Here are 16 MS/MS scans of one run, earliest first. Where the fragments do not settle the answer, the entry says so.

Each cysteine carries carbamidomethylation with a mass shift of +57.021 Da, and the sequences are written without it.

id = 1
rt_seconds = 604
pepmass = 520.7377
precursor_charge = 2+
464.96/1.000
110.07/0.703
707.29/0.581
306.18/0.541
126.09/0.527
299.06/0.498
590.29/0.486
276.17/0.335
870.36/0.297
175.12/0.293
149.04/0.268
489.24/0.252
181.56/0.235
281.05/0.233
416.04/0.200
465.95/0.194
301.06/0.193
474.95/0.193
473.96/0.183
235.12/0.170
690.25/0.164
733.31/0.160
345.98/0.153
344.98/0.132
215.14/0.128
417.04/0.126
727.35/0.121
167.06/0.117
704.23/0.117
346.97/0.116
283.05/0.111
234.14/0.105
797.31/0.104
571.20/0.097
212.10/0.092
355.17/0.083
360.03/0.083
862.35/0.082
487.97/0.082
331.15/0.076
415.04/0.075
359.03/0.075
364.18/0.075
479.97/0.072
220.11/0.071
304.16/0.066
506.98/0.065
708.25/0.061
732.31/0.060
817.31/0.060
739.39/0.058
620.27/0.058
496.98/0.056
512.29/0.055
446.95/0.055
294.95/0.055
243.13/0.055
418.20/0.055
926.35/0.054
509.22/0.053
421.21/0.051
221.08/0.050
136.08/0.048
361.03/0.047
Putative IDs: {"K(+42.01)YSNDDTR": "99%"}
Modifications: acetylation on K1; Precursor neutral mass: 1039.461 Da
Interpreted peaks:
ion	m/z
immonium K(ac)-NH3	126.09
immonium Y	136.08
y1	175.12
y2	276.17
a2	306.18
b3	421.21
y5	620.27
y6	707.29
y7	870.36

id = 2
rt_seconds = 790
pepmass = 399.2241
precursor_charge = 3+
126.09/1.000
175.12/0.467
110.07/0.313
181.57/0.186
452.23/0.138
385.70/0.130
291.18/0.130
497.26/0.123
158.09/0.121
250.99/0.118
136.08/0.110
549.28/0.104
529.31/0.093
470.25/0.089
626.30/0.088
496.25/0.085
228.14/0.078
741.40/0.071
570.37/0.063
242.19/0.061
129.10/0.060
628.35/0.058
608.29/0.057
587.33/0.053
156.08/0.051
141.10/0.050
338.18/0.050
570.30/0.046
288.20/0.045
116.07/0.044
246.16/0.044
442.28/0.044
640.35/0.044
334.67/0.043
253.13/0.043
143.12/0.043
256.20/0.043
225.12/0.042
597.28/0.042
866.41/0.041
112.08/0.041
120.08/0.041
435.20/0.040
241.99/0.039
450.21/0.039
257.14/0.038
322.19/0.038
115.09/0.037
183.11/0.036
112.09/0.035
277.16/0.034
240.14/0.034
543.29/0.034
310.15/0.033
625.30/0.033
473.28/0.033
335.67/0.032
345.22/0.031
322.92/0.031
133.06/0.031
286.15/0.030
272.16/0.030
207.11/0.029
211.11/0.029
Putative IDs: {"GK(+42.01)LNTK(+42.01)SHAR": "90%"}
Modifications: acetylation on K2 and acetylation on K6; Precursor neutral mass: 1194.650 Da
Interpreted peaks:
ion	m/z
immonium H	110.07
immonium R-NH3	112.09
immonium K(ac)-NH3	126.09
immonium K(ac)	143.12
y1-NH3	158.09
y1	175.12
b2-NH3	211.11
b2	228.14
y2	246.16
y4	470.25
internal-TK(+42.01)SH	496.25
y5	640.35
y6	741.40

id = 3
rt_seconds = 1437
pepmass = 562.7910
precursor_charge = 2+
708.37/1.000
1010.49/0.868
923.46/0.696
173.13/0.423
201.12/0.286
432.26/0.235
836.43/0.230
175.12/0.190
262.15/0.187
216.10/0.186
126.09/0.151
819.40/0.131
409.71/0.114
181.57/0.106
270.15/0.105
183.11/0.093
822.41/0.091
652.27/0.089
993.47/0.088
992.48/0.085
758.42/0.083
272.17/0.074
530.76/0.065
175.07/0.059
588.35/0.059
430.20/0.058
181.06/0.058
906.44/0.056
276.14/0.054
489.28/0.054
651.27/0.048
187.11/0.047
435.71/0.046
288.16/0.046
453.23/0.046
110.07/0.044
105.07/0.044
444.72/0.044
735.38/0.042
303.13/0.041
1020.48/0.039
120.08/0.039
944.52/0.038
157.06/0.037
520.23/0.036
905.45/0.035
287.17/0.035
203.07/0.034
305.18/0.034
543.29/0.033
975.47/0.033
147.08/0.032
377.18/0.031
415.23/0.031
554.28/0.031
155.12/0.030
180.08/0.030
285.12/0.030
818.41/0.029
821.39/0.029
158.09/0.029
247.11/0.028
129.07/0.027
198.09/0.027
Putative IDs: {"ISSQFEK(+42.01)SR isolated at M+1": "90%"}
Modifications: acetylation on K7; Precursor neutral mass: 1123.567 Da (M+1 peak)
Interpreted peaks:
ion	m/z
immonium F	120.08
immonium K(ac)-NH3	126.09
internal-SS-CO	147.08
internal-SS-H2O	157.06
y1-NH3	158.09
a2	173.13
internal-SS	175.07
y1	175.12
b2-H2O	183.11
internal-SQ-H2O	198.09
b2	201.12
internal-SQ	216.10
y2	262.15
b3-H2O	270.15
internal-QF	276.14
internal-SSQ-H2O	285.12
b3	288.16
internal-SSQ	303.13
y6-H2O(2+)	409.71
y3-NH3	415.23
y3	432.26
y7-H2O(2+)	453.23
y4-H2O	543.29
y5	708.37
y6-H2O	818.41
y6-NH3	819.40
y6	836.43
y7-H2O	905.45
y7-NH3	906.44
y7	923.46
y8-H2O	992.48
y8-NH3	993.47
y8	1010.49

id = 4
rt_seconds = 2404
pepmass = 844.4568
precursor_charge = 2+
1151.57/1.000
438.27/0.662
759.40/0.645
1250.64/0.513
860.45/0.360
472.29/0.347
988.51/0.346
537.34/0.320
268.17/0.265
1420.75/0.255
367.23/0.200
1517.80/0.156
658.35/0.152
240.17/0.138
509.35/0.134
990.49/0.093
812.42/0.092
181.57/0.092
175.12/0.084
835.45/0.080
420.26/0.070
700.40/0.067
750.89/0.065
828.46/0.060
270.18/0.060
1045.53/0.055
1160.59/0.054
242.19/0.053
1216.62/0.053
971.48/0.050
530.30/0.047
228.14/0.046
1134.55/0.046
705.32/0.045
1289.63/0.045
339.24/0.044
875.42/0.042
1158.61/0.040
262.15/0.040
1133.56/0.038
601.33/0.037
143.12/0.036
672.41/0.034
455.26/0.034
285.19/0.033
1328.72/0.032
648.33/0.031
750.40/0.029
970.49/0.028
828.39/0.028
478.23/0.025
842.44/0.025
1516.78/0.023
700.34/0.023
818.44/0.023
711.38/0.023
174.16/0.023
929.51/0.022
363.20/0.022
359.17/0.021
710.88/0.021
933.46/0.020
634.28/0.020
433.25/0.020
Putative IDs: {"K(+42.01)PK(+42.01)VYQTTGEPLSR": "90%"}
Modifications: acetylation on K1 and acetylation on K3; Precursor neutral mass: 1686.899 Da
Interpreted peaks:
ion	m/z
a1	143.12
y1	175.12
a2	240.17
internal-K(+42.01)V-CO	242.19
y2	262.15
b2	268.17
internal-K(+42.01)V	270.18
internal-PK(+42.01)V	367.23
b3-H2O	420.26
internal-K(+42.01)VY	433.25
b3	438.27
y4-NH3	455.26
y4	472.29
a4	509.35
internal-PK(+42.01)VY	530.30
b4	537.34
y5	601.33
b11-H2O(2+)	648.33
y6	658.35
a5	672.41
b5	700.40
y12(2+)	710.88
y12(2+) iso1	711.38
y13-H2O(2+)	750.40
y13-NH3(2+)	750.89
y7	759.40
b6	828.46
parent-H2O(2+)	835.45
y8-H2O	842.44
y8	860.45
b7	929.51
y9-H2O	970.49
y9-NH3	971.48
y9	988.51
y10-H2O	1133.56
y10-NH3	1134.55
y10	1151.57
b10	1216.62
y11	1250.64
y12	1420.75
y13	1517.80

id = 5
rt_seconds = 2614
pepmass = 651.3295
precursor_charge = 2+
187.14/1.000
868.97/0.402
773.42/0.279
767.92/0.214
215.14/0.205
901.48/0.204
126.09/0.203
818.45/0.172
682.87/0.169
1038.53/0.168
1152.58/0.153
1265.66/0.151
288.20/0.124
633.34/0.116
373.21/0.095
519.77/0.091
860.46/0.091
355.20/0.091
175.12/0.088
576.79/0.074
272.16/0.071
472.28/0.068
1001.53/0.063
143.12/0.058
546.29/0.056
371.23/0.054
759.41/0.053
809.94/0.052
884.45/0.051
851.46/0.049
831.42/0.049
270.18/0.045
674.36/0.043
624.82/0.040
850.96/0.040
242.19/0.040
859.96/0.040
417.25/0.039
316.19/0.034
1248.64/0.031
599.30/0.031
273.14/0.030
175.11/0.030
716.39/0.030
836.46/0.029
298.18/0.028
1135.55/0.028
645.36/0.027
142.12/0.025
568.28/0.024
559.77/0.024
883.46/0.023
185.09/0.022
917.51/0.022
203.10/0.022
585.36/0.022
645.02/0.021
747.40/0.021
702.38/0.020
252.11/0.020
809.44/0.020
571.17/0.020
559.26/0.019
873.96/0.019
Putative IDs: {"NWK(+42.01)EDELK(+42.01)R": "40%"}
Precursor neutral mass: 1300.644 Da
Interpreted peaks:
ion	m/z
immonium K(ac)-NH3	126.09
immonium K(ac)	143.12
y1	175.12
a2	273.14
y5	702.38
y6	831.42
y7	1001.53

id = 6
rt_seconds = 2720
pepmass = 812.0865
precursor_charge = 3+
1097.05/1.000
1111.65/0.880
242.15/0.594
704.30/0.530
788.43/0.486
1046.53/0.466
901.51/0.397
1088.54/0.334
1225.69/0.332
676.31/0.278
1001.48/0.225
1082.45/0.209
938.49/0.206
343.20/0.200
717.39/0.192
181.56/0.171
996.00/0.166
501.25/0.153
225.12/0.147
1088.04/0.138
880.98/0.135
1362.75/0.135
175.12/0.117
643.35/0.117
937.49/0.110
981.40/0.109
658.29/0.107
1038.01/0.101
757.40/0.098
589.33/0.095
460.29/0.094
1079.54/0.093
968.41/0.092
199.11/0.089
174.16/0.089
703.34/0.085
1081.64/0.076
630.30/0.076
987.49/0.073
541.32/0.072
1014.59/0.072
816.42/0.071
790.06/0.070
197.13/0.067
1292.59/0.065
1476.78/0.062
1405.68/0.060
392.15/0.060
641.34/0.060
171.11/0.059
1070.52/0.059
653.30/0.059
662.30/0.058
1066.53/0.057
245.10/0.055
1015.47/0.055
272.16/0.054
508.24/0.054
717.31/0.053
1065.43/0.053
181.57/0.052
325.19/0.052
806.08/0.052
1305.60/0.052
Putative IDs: {"AK(+42.01)TTDDNK(+42.01)NHNPLLAQEAITR": "90%"}
Modifications: acetylation on K2 and acetylation on K8; Precursor neutral mass: 2433.238 Da
Interpreted peaks:
ion	m/z
y1	175.12
b2-NH3	225.12
b2	242.15
internal-K(+42.01)T	272.16
b3-H2O	325.19
b3	343.20
y4	460.29
y5	589.33
b11-H2O(2+)	653.30
b11(2+)	662.30
y6	717.39
y7	788.43
parent-H2O(3+)	806.08
y15(2+)	880.98
y8	901.51
y16(2+)	938.49
y17-NH3(2+)	987.49
y17(2+)	996.00
y9	1014.59
y18-NH3(2+)	1038.01
y18(2+)	1046.53
y19-H2O(2+)	1088.04
y19-NH3(2+)	1088.54
y19(2+)	1097.05
y10	1111.65
y11	1225.69
b11-H2O	1305.60
y12	1362.75
y13	1476.78

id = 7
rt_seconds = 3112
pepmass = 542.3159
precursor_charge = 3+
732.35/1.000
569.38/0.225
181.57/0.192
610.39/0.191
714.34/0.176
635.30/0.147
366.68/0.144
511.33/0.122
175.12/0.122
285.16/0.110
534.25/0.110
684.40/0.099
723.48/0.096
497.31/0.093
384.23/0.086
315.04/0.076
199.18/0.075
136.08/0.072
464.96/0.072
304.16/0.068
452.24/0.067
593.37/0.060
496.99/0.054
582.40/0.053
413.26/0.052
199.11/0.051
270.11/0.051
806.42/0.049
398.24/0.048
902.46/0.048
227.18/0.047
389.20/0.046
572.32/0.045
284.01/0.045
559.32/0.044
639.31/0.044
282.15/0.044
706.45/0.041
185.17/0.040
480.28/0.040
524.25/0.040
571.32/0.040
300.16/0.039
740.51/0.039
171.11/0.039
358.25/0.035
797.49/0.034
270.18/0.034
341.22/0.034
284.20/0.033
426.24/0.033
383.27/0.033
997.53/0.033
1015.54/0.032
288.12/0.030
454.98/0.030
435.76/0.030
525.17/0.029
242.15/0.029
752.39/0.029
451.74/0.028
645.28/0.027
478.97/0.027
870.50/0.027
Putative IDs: {"ILNK(+42.01)VLK(+42.01)PTTEER": "90%"}
Modifications: acetylation on K4 and acetylation on K7; Precursor neutral mass: 1623.926 Da
Interpreted peaks:
ion	m/z
internal-PT-CO	171.11
y1	175.12
internal-PT	199.11
a2	199.18
b2	227.18
internal-K(+42.01)V	270.18
internal-PTT-H2O	282.15
internal-LK(+42.01)	284.20
internal-NK(+42.01)	285.16
internal-PTT	300.16
y2	304.16
b3	341.22
y6(2+)	366.68
internal-K(+42.01)VL	383.27
internal-NK(+42.01)V	384.23
internal-LNK(+42.01)	398.24
y7(2+)	451.74
internal-LNK(+42.01)V	497.31
b4	511.33
y4	534.25
a5	582.40
b5-NH3	593.37
b5	610.39
y5	635.30
b6-NH3	706.45
y6-H2O	714.34
b6	723.48
y6	732.35
y7	902.46
y8-H2O	997.53
y8	1015.54

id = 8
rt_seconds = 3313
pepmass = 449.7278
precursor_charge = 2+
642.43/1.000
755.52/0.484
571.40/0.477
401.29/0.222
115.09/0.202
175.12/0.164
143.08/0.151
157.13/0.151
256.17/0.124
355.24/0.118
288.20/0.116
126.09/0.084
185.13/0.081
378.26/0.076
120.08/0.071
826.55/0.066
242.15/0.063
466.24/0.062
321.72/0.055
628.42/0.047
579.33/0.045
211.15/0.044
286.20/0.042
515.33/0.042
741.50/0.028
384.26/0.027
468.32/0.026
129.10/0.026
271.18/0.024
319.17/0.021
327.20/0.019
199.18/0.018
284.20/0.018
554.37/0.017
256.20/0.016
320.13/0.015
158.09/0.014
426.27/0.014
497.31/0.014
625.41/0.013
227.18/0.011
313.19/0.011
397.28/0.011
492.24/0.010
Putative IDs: {"DGFLFGSR": "75%"}
Precursor neutral mass: 897.441 Da
Interpreted peaks:
ion	m/z
immonium F	120.08
y1-NH3	158.09
y1	175.12
y3	319.17
b3	320.13
y4	466.24
y5	579.33

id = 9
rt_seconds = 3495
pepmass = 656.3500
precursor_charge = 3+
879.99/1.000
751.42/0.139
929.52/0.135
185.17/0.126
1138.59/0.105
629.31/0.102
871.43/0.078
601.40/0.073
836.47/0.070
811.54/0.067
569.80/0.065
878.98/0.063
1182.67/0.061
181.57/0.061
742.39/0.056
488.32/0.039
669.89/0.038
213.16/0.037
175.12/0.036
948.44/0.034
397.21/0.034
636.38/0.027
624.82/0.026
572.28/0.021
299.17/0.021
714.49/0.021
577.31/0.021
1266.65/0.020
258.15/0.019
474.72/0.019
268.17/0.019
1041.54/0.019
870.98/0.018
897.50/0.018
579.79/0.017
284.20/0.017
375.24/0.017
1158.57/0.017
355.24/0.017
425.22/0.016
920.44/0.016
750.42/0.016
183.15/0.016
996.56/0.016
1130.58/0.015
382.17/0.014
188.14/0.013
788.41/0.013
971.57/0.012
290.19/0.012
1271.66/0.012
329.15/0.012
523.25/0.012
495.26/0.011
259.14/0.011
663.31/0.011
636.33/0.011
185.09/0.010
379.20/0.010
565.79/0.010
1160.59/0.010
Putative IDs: {"GSTTALK(+42.01)QPK(+42.01)EIGFYSR": "80%"}
Precursor neutral mass: 1966.028 Da
Interpreted peaks:
ion	m/z
y1	175.12
b4-H2O	329.15
y3	425.22
y9(2+)	569.80
y4	572.28
y10-H2O(2+)	624.82
y5	629.31
y6	742.39
y7	871.43
y8	1041.54
y9	1138.59
y10	1266.65

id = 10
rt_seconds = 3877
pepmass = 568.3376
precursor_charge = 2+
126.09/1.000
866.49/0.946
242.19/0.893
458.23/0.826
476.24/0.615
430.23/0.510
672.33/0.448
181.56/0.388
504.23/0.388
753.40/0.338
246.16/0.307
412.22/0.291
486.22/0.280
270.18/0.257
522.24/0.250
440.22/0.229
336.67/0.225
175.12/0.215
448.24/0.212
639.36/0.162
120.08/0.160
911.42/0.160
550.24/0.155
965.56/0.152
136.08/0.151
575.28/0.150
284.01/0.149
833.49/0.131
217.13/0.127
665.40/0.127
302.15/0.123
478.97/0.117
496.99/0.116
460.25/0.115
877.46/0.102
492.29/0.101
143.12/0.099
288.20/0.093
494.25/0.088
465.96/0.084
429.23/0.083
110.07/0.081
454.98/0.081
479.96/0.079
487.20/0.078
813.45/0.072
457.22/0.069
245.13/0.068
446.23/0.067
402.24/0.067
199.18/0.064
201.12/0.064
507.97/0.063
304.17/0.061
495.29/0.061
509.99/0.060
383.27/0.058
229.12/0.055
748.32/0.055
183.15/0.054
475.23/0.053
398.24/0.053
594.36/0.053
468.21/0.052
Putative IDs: {"K(+42.01)VLNFFK(+42.01)R": "90%"}
Modifications: acetylation on K1 and acetylation on K7; Precursor neutral mass: 1134.661 Da
Interpreted peaks:
ion	m/z
immonium F	120.08
immonium K(ac)-NH3	126.09
a1	143.12
y1	175.12
a2	242.19
b2	270.18
b3	383.27
y3	492.29
y4	639.36
y5	753.40
y6	866.49
y7	965.56

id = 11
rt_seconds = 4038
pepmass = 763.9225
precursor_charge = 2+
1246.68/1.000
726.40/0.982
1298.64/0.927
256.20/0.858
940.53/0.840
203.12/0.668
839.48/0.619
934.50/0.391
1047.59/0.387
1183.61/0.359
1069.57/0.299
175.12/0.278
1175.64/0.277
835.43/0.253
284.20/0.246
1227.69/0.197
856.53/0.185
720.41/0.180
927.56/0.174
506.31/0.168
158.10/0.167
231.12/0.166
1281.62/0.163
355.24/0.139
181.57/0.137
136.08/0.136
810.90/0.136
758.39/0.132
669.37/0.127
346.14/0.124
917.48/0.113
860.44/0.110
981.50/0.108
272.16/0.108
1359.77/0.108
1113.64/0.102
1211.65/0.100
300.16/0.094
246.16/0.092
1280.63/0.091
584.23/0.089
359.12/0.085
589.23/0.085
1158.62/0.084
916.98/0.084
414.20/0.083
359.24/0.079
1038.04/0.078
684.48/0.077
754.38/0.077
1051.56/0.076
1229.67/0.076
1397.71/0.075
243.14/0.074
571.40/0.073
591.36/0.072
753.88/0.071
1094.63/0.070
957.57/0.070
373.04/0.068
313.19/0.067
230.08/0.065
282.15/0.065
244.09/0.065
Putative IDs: {"K(+42.01)ENWNEIK(+42.01)LLR": "40%"}
Precursor neutral mass: 1525.830 Da
Interpreted peaks:
ion	m/z
y1	175.12
a2	272.16
b2-H2O	282.15
b2	300.16
b3	414.20
y4	571.40
y5	684.48
y7	927.56
y8	1113.64
y9	1227.69

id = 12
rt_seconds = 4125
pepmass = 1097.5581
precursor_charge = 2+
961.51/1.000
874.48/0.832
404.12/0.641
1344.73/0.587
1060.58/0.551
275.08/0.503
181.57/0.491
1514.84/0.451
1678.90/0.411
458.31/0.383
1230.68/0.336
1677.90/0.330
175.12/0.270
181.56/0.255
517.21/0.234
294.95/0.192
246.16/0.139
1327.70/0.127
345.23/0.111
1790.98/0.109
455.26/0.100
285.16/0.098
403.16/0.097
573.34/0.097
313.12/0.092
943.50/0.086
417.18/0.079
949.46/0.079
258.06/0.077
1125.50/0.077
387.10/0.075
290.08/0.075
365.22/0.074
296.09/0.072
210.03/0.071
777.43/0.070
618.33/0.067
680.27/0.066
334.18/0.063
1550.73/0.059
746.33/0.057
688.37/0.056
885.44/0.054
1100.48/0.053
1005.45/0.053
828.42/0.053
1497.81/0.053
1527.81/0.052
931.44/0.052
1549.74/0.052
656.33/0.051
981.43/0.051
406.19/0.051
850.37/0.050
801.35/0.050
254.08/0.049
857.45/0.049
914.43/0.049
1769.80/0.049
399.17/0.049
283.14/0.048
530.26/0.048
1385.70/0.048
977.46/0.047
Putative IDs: {"NCELYK(+42.01)NK(+42.01)VSPGFDIVAR": "90%"}
Modifications: acetylation on K6 and acetylation on K8; Precursor neutral mass: 2193.102 Da
Interpreted peaks:
ion	m/z
y1	175.12
y2	246.16
b2-NH3	258.06
b2	275.08
internal-K(+42.01)N	285.16
internal-CE	290.08
internal-YK(+42.01)	334.18
y3	345.23
b3-NH3	387.10
internal-CEL	403.16
b3	404.12
internal-PGFD	417.18
internal-K(+42.01)NK(+42.01)	455.26
y4	458.31
b4	517.21
internal-PGFDI	530.26
y5	573.34
internal-YK(+42.01)NK(+42.01)	618.33
b5	680.27
y7	777.43
b6	850.37
y8-NH3	857.45
y8	874.48
y9-H2O	943.50
y9	961.51
y10	1060.58
y11	1230.68
y12-NH3	1327.70
y12	1344.73
y13-NH3	1497.81
y13	1514.84
y14	1677.90
y14 iso1	1678.90
y15	1790.98

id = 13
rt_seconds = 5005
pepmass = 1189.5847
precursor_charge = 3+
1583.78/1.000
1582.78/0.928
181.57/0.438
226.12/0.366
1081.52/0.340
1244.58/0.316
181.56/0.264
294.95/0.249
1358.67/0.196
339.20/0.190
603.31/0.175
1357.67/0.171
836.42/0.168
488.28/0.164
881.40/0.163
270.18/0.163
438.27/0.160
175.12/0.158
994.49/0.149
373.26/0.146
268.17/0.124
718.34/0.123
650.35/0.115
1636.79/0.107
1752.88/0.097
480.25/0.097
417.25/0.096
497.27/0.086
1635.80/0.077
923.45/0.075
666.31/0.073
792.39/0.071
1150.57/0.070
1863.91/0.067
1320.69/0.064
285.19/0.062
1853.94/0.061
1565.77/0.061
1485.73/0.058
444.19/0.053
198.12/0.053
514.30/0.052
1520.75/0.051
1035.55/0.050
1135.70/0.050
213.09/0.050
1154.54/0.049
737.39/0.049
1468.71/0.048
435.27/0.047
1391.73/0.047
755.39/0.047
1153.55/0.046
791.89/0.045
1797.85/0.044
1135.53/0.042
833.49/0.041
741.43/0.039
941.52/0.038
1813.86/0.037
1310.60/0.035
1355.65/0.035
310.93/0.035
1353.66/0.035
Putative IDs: {"GEPDPK(+42.01)K(+42.01)STESICSLTK(+42.01)PQLYSLYDDDVVR": "85%"}
Modifications: acetylation on K6, acetylation on K7 and acetylation on K17; Precursor neutral mass: 3565.732 Da
Interpreted peaks:
ion	m/z
y1	175.12
internal-PQ-CO	198.12
internal-PD	213.09
internal-PQ	226.12
internal-PK(+42.01)	268.17
internal-PQL	339.20
y3	373.26
internal-PK(+42.01)K(+42.01)	438.27
internal-PDPK(+42.01)	480.25
y4	488.28
internal-TK(+42.01)PQ	497.27
y5	603.31
internal-PDPK(+42.01)K(+42.01)	650.35
b6	666.31
y6	718.34
internal-PDPK(+42.01)K(+42.01)S	737.39
internal-PK(+42.01)K(+42.01)STE	755.39
y13(2+)	791.89
y13(2+) iso1	792.39
b7	836.42
y7	881.40
b8	923.45
y8	994.49
y9	1081.52
b10-H2O	1135.53
b10	1153.55
b10 iso1	1154.54
y10	1244.58
b12	1353.66
y11	1357.67
y11 iso1	1358.67
y12-NH3	1468.71
y12	1485.73
y13	1582.78
y13 iso1	1583.78
y14	1752.88
y15	1853.94

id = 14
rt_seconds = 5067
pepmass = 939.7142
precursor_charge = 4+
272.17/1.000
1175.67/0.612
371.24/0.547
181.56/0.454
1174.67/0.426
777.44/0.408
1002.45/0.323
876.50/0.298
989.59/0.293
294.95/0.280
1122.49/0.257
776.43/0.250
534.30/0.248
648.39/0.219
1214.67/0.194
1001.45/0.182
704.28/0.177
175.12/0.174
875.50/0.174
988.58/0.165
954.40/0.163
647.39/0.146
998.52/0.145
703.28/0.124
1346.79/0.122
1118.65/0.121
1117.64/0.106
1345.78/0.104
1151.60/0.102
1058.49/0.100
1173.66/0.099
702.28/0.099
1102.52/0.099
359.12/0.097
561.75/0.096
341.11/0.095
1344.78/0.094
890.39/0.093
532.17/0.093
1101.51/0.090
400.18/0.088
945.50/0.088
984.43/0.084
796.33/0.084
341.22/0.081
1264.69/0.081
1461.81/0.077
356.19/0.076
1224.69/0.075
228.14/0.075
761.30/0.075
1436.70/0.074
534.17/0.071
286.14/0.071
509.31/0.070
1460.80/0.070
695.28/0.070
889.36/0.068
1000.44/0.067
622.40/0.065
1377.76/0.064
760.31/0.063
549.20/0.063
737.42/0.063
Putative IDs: {"LIPK(+42.01)QLLDDEK(+42.01)IFSQTTNSTYNPASATDNM(+15.99)SGR": "35%"}
Precursor neutral mass: 3754.828 Da
Interpreted peaks:
ion	m/z
y1	175.12
y11(2+)	561.75
b5	622.40
y6	695.28
b12-NH3(2+)	737.42
y7	796.33
y9	954.40
y11-CH4SO	1058.49
y11	1122.49
b11	1377.76

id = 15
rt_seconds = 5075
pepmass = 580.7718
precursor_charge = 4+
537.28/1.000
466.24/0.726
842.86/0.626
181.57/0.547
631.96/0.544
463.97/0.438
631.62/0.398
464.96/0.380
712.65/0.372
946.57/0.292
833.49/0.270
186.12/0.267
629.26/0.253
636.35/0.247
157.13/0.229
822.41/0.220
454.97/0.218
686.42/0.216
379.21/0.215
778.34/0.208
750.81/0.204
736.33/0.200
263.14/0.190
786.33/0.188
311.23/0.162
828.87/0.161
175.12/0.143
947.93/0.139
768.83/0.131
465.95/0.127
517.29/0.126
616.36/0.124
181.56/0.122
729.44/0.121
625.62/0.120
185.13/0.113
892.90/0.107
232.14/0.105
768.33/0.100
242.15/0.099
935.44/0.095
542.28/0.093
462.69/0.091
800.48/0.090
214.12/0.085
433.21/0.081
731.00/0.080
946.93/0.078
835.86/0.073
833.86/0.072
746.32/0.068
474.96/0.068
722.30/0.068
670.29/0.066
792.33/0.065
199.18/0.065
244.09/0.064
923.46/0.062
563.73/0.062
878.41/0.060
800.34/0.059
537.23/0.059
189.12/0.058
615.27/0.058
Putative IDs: {"LAGADPFLGVEMASTGEVASFGR + a calcium ion in place of two protons (+37.947 Da) (site open)": "90%"}
Precursor neutral mass: 2319.058 Da
Interpreted peaks:
ion	m/z
a2	157.13
y1	175.12
b2	185.13
y2	232.14
b3	242.15
internal-GAD	244.09
y3	379.21
y4	466.24
y5	537.28
y6	636.35
y15(2+)	768.33
y15(2+) iso1	768.83
y8	822.41
y9	923.46
y18(2+)	946.93

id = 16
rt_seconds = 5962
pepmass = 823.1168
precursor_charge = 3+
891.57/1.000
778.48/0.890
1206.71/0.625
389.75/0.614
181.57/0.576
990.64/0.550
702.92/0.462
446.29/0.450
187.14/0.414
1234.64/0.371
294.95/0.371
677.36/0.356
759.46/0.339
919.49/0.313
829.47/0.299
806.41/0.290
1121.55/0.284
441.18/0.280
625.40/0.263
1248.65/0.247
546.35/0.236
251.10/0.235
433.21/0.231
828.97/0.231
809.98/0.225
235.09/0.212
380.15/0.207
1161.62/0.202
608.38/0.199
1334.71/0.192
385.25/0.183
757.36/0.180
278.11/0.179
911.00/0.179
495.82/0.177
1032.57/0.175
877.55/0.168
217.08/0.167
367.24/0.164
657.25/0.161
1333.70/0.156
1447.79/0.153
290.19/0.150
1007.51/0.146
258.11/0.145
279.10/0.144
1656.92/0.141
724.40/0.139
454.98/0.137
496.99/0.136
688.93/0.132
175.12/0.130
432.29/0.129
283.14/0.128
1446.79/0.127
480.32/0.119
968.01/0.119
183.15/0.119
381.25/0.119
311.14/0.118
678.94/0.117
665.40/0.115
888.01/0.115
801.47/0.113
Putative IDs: {"TLK(+42.01)FDYPILVINHLAQGYYR isolated at M+1": "99%"}
Modifications: acetylation on K3; Precursor neutral mass: 2466.329 Da (M+1 peak)
Interpreted peaks:
ion	m/z
y1	175.12
a2	187.14
b3-H2O	367.24
b3	385.25
y6	757.36
y14(2+)	828.97
y14(2+) iso1	829.47
y16(2+)	968.01
y8	1007.51
y9	1121.55
y10	1234.64
y11	1333.70
y11 iso1	1334.71
y12	1446.79
y12 iso1	1447.79
y14	1656.92

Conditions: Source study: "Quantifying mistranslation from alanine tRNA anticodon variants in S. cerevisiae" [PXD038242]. The sample was obtained from Saccharomyces cerevisiae. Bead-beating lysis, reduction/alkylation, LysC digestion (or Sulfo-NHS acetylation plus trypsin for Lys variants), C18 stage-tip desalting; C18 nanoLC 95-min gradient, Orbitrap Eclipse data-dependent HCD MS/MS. Sample details: material: cells; medium: medium lacking leucine and uracil. Digested with trypsin. Data were collected with HCD fragmentation on Orbitrap Eclipse.